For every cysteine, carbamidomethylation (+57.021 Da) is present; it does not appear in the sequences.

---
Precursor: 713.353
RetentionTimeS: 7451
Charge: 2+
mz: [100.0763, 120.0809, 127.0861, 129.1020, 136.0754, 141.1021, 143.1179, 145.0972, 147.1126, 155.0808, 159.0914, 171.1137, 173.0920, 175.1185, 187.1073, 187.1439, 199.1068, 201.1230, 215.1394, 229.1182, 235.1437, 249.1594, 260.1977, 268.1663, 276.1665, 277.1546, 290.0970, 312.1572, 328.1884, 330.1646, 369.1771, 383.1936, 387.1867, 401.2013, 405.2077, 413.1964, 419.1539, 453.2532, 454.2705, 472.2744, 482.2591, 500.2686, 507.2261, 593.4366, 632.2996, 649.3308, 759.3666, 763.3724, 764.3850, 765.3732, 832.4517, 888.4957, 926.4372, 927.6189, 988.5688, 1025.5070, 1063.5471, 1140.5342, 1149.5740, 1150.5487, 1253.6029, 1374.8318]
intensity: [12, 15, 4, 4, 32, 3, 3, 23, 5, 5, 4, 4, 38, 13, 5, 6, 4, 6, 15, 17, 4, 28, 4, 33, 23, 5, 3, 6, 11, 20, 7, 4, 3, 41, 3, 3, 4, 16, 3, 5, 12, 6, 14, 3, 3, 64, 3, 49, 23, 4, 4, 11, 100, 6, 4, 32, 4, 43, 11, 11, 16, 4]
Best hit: ATLDVYNPFETR
Est. probability: 99%
Mods: none
Chemical formula: C64H96N16O21
Explained intensity: 75%
Backbone bonds with an ion: 9 of 11
Source protein: Secretory carrier-associated membrane protein 3 (SCAMP3, O14828)
Location: 36-47
Residues the ladder does not order: A1-T2, P8-F9
Matched peaks:
175.1185 y1
276.1665 y2
405.2077 y3
649.3308 y5
763.3724 y6
926.4372 y7
1025.5070 y8
1140.5342 y9
1253.6029 y10
173.0920 b2
401.2013 b4
500.2686 b5
1150.5487 b10
632.2996 y5-NH3
155.0808 b2-H2O
268.1663 b3-H2O
383.1936 b4-H2O
482.2591 b5-H2O
759.3666 b7-H2O
145.0972 a2
472.2744 a5
187.1439 int TL-CO
201.1230 int LD-CO
215.1394 int TL
229.1182 int LD
312.1572 int TLD-H2O
328.1884 int LDV
330.1646 int TLD
120.0809 imm. F
136.0754 imm. Y

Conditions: The sample material stems from Homo sapiens. Exosomes isolated from cell line culture supernatants, efficiently solubilized and digested; LC-MS/MS on a Q Exactive. Sample conditions: strain: OVCAR3; material: exosomes from cell culture; health: epithelial ovarian cancer; method: Q Exactive LC-MS/MS. Fragmented by HCD.